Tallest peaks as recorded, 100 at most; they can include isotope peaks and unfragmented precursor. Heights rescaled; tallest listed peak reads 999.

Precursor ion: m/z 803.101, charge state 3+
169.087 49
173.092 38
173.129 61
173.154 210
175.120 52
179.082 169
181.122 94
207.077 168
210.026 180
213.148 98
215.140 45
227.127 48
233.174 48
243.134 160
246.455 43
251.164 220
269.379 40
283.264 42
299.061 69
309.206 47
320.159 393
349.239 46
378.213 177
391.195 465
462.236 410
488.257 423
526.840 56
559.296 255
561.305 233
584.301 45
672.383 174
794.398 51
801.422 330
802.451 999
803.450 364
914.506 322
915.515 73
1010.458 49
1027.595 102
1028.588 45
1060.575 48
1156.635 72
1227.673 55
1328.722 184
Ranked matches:
1) [Carbamyl]-YLAAVLEYLTAEILELAGNAAR (99%)
Modifications: carbamylation on the N-terminus
Chemical formula: C109H175N27O34
Share of listed intensity explained: 57%
Backbone bonds with an ion: 15 of 21
Order taken from the database: L6-L9, G18-A21
Matched peaks: int(TA) (173.092); y1 (175.120); a1 (179.082); b1 (207.077); int(LT) (215.140); int(LE) (243.134); b2 (320.159); b3 (391.195); b4 (462.236); y5 (488.257); y6 (559.296); b5 (561.305); y7 (672.383); y8 (801.422); y9 (914.506); y9 13C (915.515); y10 (1027.595); y11 (1156.635); y12 (1227.673); y13 (1328.722)

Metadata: Sampled organism(s): Homo sapiens. Ion dissociation was performed by HCD.